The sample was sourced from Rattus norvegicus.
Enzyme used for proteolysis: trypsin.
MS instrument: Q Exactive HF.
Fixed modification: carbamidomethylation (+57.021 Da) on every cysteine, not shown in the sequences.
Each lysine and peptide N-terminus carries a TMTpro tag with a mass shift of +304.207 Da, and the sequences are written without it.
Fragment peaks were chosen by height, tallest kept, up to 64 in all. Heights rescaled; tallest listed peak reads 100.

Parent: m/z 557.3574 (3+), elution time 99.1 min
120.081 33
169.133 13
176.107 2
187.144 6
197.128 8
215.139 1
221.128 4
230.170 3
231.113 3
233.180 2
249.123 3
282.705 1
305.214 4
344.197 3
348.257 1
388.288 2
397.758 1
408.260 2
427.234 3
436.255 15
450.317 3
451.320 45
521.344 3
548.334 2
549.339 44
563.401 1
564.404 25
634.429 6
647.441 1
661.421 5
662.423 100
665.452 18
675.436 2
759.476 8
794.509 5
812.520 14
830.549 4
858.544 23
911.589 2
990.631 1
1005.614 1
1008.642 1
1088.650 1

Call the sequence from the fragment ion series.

Converting the precursor at m/z 557.3574 (3+) to neutral mass gives 1669.050 Da.

y series read C-terminus first; origin at water plus a proton (19.018):
y1 451.320: +432.302 = K(+304.21)
y2 564.404: +113.084 = L/I
y3 665.452: +101.048 = T
y4 812.520: +147.068 = F
y5 911.589: +99.069 = V
y6 1008.642: +97.053 = P
What remains between the final y ion and the whole peptide (MH+)? 661.42 = an unresolved gap

b series, read from the N-terminus, beginning at a proton (1.007):
b1 436.255: +435.248 = M with the terminal +304.21
b2 549.339: +113.084 = L/I
b3 662.423: +113.084 = L/I
b4 759.476: +97.053 = P
b5 858.544: +99.068 = V
b6 1005.614: +147.070 = F
End of the b ladder to MH+ - H2O: 646.43 = an unresolved gap

Calculated mass 1669.050 Da; matched peptide MLLPVFTLK. The masses do not tell L from I, so that choice is not read from the ladders.

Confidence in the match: 99%
Annotation: 451.320 [y1], 564.404 [y2], 282.705 [y2++], 665.452 [y3], 812.520 [y4], 911.589 [y5], 1008.642 [y6], 436.255 [b1], 549.339 [b2], 662.423 [b3], 759.476 [b4], 858.544 [b5], 1005.614 [b6], 647.441 [y3-H2O], 794.509 [y4-H2O], 397.758 [y4-H2O++], 990.631 [y6-H2O], 1088.650 [b7-H2O], 408.260 [a1], 521.344 [a2], 634.429 [a3], 830.549 [a5], 169.133 [internal PV-CO], 187.144 [internal TL-CO], 197.128 [internal PV], 215.139 [internal TL], 221.128 [internal FT-CO], 231.113 [internal FT-H2O], 249.123 [internal FT], 344.197 [internal PVF], 120.081 [immonium F], 305.214 [tag ion]